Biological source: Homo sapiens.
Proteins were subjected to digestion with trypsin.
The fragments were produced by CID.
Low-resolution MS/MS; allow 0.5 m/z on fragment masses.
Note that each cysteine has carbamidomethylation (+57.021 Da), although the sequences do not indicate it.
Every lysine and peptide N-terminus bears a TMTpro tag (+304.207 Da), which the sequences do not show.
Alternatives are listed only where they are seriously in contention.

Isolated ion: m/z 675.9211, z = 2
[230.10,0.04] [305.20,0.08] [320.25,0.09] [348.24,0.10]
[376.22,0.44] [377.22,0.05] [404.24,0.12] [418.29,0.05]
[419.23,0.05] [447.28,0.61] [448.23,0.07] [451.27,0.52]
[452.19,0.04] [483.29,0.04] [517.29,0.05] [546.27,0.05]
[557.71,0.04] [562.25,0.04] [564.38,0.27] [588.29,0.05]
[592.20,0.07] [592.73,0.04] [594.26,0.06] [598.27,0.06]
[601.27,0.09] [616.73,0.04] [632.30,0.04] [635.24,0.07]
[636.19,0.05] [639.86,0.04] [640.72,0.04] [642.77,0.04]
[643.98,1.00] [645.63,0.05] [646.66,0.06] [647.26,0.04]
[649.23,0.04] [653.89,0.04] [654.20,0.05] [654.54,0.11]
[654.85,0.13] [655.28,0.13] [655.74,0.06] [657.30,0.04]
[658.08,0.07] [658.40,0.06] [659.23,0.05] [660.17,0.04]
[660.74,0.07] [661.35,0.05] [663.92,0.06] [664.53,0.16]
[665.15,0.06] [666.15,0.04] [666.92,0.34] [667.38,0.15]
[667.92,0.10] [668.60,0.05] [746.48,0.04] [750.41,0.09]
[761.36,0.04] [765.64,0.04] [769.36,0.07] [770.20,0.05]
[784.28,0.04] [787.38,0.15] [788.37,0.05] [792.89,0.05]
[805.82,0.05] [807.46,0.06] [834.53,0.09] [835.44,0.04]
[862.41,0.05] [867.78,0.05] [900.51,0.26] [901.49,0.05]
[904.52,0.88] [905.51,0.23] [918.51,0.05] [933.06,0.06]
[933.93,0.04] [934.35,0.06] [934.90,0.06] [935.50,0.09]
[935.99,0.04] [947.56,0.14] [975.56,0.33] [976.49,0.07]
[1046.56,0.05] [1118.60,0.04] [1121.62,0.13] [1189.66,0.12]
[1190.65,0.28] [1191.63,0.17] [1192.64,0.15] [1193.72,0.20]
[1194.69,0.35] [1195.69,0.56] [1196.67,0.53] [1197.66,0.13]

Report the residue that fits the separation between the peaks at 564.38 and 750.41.
A gap of 186.03 fits tryptophan (W), residue mass 186.08.

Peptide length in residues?
7 amino acid residues.

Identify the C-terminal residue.
K = lysine.

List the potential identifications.
#1 AAPGWLK: 99%

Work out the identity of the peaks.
{"451.27": "y1", "564.38": "y2", "750.41": "y3", "807.46": "y4", "404.24": "y4²⁺", "904.52": "y5", "975.56": "y6", "376.22": "b1", "447.28": "b2", "601.27": "b4", "787.38": "b5", "900.51": "b6", "769.36": "b5-H2O", "348.24": "a1", "419.23": "a2", "666.92": "precursor-H2O²⁺", "377.22": "b1 isotope", "448.23": "b2 isotope", "452.19": "y1 isotope", "788.37": "b5 isotope", "901.49": "b6 isotope", "905.51": "y5 isotope", "976.49": "y6 isotope"}

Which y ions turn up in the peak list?
y1, y2, y3, y4, y5 and y6.

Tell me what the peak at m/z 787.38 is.
The signal at m/z 787.38 corresponds to b5, namely the first 5 residues (AAPGW), charge 1+.

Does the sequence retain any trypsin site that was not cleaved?
There are none.

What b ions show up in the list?
b1, b2, b4, b5 and b6.